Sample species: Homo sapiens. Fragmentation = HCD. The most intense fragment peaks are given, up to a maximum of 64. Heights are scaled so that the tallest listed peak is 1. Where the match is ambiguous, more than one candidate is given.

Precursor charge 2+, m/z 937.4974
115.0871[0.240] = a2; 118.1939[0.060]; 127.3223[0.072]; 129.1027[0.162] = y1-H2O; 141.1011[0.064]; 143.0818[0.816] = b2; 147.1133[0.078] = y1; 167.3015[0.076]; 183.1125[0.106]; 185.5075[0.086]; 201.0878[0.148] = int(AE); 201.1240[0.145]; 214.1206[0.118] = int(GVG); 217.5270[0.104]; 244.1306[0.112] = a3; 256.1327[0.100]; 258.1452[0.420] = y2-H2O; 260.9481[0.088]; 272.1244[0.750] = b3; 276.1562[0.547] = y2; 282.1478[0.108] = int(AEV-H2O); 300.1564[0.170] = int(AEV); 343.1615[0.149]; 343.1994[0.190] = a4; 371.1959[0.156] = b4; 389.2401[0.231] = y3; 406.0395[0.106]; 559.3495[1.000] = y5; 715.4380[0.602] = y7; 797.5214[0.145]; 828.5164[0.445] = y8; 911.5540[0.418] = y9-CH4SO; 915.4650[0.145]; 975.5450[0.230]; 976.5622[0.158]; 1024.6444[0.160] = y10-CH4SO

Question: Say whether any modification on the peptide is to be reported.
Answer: Yes, it bears oxidation on M10.

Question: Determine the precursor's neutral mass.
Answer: 1872.980 Da [(m/z − 1.00728) × 2].

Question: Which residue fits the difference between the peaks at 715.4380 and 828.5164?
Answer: A residue mass of 113.0841, that of leucine or isoleucine (L/I), matches the observed gap of 113.0784.

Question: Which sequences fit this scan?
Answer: AAEVADTQLM[Oxidation]LGVGLIEK
Est. probability: 0.90
Close rivals: none in contention

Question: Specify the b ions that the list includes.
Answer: b2, b3 and b4.

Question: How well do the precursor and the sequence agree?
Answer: Calc. m/z 937.5006, error -3.4 ppm.

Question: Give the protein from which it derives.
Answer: DENN domain-containing protein 10 (DENND10, Q8TCE6), residues 3 to 20.

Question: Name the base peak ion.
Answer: m/z 559.3495 represents y5, namely the last 5 residues (GLIEK), charge 1+.